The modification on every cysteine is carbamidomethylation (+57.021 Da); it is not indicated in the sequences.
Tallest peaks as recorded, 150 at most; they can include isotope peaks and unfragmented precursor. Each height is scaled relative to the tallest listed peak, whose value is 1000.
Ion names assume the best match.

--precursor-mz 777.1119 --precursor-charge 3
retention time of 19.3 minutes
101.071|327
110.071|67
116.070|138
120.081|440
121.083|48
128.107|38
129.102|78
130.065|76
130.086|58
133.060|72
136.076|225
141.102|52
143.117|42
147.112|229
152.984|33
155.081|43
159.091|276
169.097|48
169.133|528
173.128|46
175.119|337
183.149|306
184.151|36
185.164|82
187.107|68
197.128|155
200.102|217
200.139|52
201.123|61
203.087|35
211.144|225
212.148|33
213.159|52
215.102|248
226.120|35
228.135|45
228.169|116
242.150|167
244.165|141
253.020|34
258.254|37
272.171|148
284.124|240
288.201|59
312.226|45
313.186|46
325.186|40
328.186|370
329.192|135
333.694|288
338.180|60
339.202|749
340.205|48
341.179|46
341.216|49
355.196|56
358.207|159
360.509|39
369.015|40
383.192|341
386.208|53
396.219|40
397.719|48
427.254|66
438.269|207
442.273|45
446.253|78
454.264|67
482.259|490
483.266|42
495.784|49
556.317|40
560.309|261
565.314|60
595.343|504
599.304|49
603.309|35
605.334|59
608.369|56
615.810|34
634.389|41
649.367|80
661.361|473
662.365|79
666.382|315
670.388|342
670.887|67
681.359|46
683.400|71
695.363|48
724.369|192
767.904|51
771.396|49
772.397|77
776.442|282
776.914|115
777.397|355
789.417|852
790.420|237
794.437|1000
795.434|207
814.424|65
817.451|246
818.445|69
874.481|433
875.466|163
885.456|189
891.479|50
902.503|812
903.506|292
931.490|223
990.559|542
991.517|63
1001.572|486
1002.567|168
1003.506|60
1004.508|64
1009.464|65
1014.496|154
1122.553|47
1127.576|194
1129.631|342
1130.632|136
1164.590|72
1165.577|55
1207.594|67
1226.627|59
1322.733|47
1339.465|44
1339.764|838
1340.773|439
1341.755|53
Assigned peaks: 175.119 [y1+ +R] | 288.201 [y2+ +L] | 560.309 [y5+ +NSA] | 661.361 [y6+ +T] | 789.417 [y7+ +Q] | 902.503 [y8+ +I] | 1001.572 [y9+ +V] | 1129.631 [y10+ +Q] | 565.314 [y10++] | 1339.764 [y12+ +PL] | 670.388 [y12++] | 155.081 [b2+ +PG] | 284.124 [b3+ +E] | 383.192 [b4+ +V] | 482.259 [b5+ +V] | 595.343 [b6+ +I] | 666.382 [b7+ +A] | 794.437 [b8+ +Q] | 891.479 [b9+ +P] | 990.559 [b10+ +V] | 772.397 [y7-NH3+] | 386.208 [y7-H2O++] | 556.317 [y10-H2O++] | 1322.733 [y12-NH3+] | 355.196 [a4+] | 454.264 [a5+] | 169.133 [internal PV-CO] | 183.149 [internal PL-CO] | 185.164 [internal VI-CO] | 197.128 [internal PV] | 200.102 [internal AQ] | 200.139 [internal QV-CO] | 211.144 [internal PL] | 213.159 [internal VI] | 226.120 [internal QP] | 228.135 [internal QV] | 242.150 [internal LQ] | 312.226 [internal VVI] | 313.186 [internal IAQ] | 325.186 [internal QPV] | 328.186 [internal EVV] | 339.202 [internal PLQ] | 341.216 [internal LQV] | 438.269 [internal VPLQ] | 634.389 [internal PVPLQV] | 101.071 [Q immonium] | 184.151 [internal PL-CO isotope] | 212.148 [internal PL isotope] | 329.192 [internal EVV isotope] | 340.205 [internal PLQ isotope] | 483.266 [b5+ isotope] | 662.365 [y6+ isotope] | 670.887 [y12++ isotope] | 790.420 [y7+ isotope] | 795.434 [b8+ isotope] | 903.506 [y8+ isotope] | 1130.632 [y10+ isotope] | 1340.773 [y12+ isotope]
Assignment: PGEVVIAQPVPLQVIQTNSALR
Assignment confidence: very high
Close rivals: none
Formula: C104H177N29O31; Theoretical neutral mass: 2328.3165 Da; Precursor mass error: -1.1 ppm; Cleavages seen: 17 of 21; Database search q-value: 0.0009; Termini: one end was not made by the enzyme

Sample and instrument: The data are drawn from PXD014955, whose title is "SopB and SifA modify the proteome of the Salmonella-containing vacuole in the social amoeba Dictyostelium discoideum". Species listed for the study: Dictyostelium discoideum and Salmonella enterica subsp. enterica serovar Typhimurium str. 14028S. Sample details: fraction: gel slice 3. Protein cleavage by trypsin. The fragmentation method was HCD, and the measurements were made on Q Exactive.